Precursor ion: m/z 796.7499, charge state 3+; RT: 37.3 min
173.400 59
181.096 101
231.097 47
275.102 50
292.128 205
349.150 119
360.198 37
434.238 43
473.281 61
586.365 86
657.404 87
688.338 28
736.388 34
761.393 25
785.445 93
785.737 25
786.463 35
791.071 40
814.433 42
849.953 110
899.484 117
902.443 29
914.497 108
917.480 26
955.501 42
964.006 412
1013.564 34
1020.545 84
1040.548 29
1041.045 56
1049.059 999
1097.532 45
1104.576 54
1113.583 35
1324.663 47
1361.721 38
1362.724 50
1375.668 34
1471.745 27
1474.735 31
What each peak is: 275.10 is b2-NH3 | 292.13 is b2 | 349.15 is b3 | 360.20 is y3 | 473.28 is y4 | 586.37 is y5 | 657.40 is y6 | 688.34 is b12^2 | 736.39 is y13^2 | 761.39 is b7 | 791.07 is precursor-NH3^3 | 814.43 is y14^2 | 849.95 is y15^2 | 899.48 is y16^2 | 914.50 is y8 | 917.48 is b8 | 955.50 is y17-NH3^2 | 964.01 is y17^2 | 1013.56 is y9 | 1020.55 is y18^2 | 1040.55 is y19-NH3^2 | 1041.05 is y19-NH3^2 isotope | 1049.06 is y19^2 | 1104.58 is y20-NH3^2 | 1375.67 is b12 | 1471.75 is y13 | 1474.74 is b13
Top hit: YQGIEVARPTMEVEQALLNAR - 99%
Elemental formula: C103H170N30O33S; Monoisotopic mass: 2387.2267 Da; Error: +0.5 ppm; Matched intensity: 82%; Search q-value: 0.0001; Source protein: 2-phospho-L-lactate transferase (cofD, A0A0D8FXU7); Protein positions: 176-196; Measured neutral mass: 2387.228 Da

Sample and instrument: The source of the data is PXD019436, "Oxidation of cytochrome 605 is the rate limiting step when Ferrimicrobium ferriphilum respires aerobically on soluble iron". The biological material was derived from Ferrimicrobium acidiphilum DSM 19497. Sample details: run type: fraction series; strain: DSM 19497; material: cells; fraction: basic reverse phase fraction 11. The sample was digested using trypsin. MS instrument: Orbitrap Fusion | fragmentation: HCD.